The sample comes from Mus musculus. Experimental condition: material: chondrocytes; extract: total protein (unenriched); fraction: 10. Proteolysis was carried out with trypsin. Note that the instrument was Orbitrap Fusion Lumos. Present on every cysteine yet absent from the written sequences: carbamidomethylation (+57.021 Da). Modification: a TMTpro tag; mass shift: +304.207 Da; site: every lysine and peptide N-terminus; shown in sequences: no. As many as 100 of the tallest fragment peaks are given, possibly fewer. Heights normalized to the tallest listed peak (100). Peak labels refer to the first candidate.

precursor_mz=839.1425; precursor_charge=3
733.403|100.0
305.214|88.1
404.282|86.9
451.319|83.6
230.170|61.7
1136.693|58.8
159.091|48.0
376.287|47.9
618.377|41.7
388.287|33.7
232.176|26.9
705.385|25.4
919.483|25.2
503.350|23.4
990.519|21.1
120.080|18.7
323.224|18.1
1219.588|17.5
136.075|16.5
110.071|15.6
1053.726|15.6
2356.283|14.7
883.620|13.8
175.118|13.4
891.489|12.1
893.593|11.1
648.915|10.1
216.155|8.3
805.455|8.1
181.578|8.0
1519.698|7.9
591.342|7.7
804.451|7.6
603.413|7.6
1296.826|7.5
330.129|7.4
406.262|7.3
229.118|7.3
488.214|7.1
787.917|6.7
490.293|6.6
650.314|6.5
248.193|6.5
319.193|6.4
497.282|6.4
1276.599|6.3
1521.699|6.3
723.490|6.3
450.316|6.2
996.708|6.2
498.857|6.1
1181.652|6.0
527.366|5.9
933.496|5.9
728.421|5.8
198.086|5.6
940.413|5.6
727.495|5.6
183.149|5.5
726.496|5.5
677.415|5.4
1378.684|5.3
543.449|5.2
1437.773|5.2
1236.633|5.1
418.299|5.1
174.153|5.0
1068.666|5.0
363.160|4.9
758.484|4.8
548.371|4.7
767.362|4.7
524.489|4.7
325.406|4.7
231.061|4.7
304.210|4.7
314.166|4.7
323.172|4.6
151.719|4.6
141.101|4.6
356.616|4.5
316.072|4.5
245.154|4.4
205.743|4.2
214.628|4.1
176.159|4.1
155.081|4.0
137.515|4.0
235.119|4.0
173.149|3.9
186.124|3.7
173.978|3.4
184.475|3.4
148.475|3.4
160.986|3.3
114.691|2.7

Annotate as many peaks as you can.
451.32,y1 +K
883.62,y2 +K
996.71,y3 +L
498.86,y3^2
1053.73,y4 +G
527.37,y4^2
1296.83,y6 +GW
648.92,y6^2
404.28,b1 +V
503.35,b2 +V
618.38,b3 +D
733.40,b4 +D
919.48,b5 +W
990.52,b6 +A
1219.59,b8 +ND
1276.60,b9 +G
1519.70,b11 +WG
376.29,a1
891.49,a5
231.06,int. DD
330.13,int. VDD
603.41,int. GLK
159.09,imm(W)
305.21,whole tag

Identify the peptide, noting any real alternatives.
VVDDWANDGWGLKK
Estimated probability: 99%